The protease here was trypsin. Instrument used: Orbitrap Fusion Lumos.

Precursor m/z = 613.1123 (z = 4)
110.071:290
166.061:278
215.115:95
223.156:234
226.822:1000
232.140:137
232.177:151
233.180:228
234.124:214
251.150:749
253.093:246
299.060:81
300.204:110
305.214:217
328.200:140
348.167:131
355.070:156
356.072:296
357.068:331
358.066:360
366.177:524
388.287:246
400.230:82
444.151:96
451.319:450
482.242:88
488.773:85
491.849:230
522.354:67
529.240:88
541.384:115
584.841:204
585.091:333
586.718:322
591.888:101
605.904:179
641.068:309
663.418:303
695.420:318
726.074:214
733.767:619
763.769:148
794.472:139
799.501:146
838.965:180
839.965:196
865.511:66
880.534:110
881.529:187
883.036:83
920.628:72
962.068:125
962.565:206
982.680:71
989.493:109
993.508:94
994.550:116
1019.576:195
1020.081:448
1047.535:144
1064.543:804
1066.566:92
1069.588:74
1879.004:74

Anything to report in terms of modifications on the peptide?
Yes. Modification list: a TMTpro tag on K6, a TMTpro tag on K11 and a TMTpro tag on K12.

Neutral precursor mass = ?
2448.420 Da, i.e. (m/z − 1.00728) × 4.

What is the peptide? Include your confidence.
LHDYYK[+304.2071]DEVVK[+304.2071]K[+304.2071] [high, 99%]

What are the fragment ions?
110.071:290 immonium H
166.061:278 n/a
215.115:95 n/a
223.156:234 a2
226.822:1000 n/a
232.140:137 n/a
232.177:151 n/a
233.180:228 n/a
234.124:214 n/a
251.150:749 b2
253.093:246 n/a
299.060:81 n/a
300.204:110 n/a
305.214:217 cleaved tag
328.200:140 n/a
348.167:131 b3-H2O
355.070:156 n/a
356.072:296 n/a
357.068:331 n/a
358.066:360 n/a
366.177:524 b3
388.287:246 n/a
400.230:82 n/a
444.151:96 n/a
451.319:450 y1
482.242:88 n/a
488.773:85 n/a
491.849:230 y3++
522.354:67 n/a
529.240:88 b4
541.384:115 y4++
584.841:204 y11++++
585.091:333 y11++++ 13C
586.718:322 y7+++
591.888:101 n/a
605.904:179 y5++
641.068:309 y8+++
663.418:303 y6++
695.420:318 y9+++
726.074:214 n/a
733.767:619 y10+++
763.769:148 n/a
794.472:139 n/a
799.501:146 n/a
838.965:180 n/a
839.965:196 n/a
865.511:66 n/a
880.534:110 n/a
881.529:187 n/a
883.036:83 n/a
920.628:72 n/a
962.068:125 n/a
962.565:206 n/a
982.680:71 n/a
989.493:109 n/a
993.508:94 n/a
994.550:116 n/a
1019.576:195 n/a
1020.081:448 n/a
1047.535:144 n/a
1064.543:804 n/a
1066.566:92 n/a
1069.588:74 n/a
1879.004:74 n/a